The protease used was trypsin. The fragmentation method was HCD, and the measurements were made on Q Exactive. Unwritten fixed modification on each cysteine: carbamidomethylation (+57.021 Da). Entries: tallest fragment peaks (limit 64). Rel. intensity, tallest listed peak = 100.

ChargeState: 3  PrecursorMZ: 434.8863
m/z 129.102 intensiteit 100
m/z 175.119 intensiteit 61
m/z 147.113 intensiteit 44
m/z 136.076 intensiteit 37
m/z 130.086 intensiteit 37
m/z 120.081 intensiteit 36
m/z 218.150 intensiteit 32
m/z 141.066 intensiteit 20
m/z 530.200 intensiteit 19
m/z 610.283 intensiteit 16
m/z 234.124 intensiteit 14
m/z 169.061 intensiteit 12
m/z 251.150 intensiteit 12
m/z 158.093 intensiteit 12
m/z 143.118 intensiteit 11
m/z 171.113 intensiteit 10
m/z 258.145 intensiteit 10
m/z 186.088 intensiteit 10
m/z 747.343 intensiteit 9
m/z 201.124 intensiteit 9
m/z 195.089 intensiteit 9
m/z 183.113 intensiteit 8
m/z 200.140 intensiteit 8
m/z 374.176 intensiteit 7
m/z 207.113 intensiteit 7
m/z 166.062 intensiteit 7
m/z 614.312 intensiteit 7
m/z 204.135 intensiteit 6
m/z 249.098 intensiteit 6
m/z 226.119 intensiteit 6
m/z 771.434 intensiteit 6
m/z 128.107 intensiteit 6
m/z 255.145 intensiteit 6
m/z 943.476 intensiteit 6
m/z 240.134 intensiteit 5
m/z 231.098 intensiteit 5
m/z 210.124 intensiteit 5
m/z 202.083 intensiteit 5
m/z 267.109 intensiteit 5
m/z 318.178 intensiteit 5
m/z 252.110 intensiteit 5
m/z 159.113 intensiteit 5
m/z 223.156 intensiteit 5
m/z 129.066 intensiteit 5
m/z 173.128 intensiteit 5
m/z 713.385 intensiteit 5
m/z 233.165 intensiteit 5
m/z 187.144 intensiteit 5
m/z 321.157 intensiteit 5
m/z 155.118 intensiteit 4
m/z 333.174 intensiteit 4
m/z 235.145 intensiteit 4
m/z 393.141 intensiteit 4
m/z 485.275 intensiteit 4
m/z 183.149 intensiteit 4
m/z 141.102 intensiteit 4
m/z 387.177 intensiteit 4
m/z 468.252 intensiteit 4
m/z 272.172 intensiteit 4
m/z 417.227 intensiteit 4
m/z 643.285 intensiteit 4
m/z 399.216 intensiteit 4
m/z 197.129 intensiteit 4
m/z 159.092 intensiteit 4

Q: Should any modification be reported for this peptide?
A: Nope.

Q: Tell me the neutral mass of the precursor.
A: Neutral mass = 3 × (m/z − 1.00728) = 1301.637 Da.

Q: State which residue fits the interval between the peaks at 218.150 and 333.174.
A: The separation is 115.024, consistent with aspartate (D) at residue mass 115.027.

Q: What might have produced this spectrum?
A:
1. ANSGIIHGGYDAK (confidence 99%)

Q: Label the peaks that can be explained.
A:
y1-H2O 129.102
y1-NH3 130.086
immonium Y 136.076
y1 147.113
a2 158.093
b2-NH3 169.061
b2 186.088
y2-H2O 200.140
y2-NH3 201.124
y2 218.150
int. SGI-H2O 240.134
int. HGG 252.110
int. SGI 258.145
y3 333.174
y7^2+ 374.176
int. GGYD 393.141
y6 610.283
y7 747.343

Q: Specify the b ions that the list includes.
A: b2.

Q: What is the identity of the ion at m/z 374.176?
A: m/z 374.176, ion y7^2+, the last 7 residues (HGGYDAK), charge 2+.

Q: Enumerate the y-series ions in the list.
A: y1, y2, y3, y6 and y7.

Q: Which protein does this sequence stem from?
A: Oxidoreductase, FAD-dependent (TDE_2643, Q73JD2), residues 43 to 55.